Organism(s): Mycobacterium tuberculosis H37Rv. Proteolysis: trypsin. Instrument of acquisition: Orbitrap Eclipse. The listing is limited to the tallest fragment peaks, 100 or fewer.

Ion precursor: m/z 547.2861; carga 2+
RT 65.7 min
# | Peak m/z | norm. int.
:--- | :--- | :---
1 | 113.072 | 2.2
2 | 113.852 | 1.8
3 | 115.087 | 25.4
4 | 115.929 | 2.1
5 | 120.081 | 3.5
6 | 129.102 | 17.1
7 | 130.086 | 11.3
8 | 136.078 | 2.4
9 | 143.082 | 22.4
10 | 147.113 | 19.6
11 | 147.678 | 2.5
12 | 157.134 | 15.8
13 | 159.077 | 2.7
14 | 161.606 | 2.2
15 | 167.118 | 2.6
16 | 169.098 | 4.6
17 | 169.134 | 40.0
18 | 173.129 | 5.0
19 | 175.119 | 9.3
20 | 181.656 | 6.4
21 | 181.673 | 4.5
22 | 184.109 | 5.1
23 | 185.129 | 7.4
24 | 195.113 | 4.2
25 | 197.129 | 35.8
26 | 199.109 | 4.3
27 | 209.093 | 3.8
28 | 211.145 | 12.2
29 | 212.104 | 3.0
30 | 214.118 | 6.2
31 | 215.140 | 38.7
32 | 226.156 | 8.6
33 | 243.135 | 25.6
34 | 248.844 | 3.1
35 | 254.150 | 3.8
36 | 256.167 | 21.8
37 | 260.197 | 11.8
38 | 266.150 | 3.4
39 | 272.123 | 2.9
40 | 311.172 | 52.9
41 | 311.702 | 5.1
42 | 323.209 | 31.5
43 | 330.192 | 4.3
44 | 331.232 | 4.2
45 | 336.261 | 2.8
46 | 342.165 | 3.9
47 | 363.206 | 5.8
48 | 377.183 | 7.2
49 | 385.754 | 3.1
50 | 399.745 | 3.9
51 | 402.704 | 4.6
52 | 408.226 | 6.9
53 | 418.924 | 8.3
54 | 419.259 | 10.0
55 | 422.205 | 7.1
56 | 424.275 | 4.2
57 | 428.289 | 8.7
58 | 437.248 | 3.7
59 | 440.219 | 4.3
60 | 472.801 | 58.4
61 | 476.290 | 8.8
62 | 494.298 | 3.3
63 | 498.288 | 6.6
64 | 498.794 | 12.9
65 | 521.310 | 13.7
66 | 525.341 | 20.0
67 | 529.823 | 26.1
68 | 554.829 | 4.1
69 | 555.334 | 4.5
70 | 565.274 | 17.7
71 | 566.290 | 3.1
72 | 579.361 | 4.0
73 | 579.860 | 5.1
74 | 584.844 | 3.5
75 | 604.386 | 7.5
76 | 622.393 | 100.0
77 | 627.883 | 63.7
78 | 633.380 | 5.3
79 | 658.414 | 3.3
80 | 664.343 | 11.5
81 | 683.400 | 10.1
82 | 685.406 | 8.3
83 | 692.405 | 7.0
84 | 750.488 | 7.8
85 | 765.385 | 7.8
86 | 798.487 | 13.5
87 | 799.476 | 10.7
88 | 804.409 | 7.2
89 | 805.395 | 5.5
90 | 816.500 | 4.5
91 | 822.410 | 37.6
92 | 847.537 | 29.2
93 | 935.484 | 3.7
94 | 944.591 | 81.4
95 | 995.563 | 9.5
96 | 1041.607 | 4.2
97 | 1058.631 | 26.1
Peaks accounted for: 175.119: y1 +R, 565.274: y4 +FQD, 664.343: y5 +V, 765.385: y6 +T, 822.410: y7 +G, 935.484: y8 +I, 159.077: b2 +AS, 805.395: y7-NH3, 402.704: y7-H2O^2, 254.150: b3-H2O, 311.172: b4-H2O, 120.081: imm(F)
Likeliest peptide: ASIGTVFQDR
Estimated confidence: fairly high, 90%
Also possible: -
Modifications: none
Monoisotopic mass: 1092.5564 Da
Error: +1.2 ppm
Protein: Medium/long-chain-fatty-acid--CoA ligase FadD6 (fadD6, O05307)
Location: 47-56
Precursor neutral mass: 1092.558 Da
Likely also present: AALEPVNPPKPPPAIK/3 at m/z 546.99, with 143.082: b2, 147.113: y1, 256.167: b3, 260.197: y2, 331.232: y3, 428.289: y4, 525.341: y5, 622.393: y6, 750.488: y7, 847.537: y8, 944.591: y9, 1058.631: y10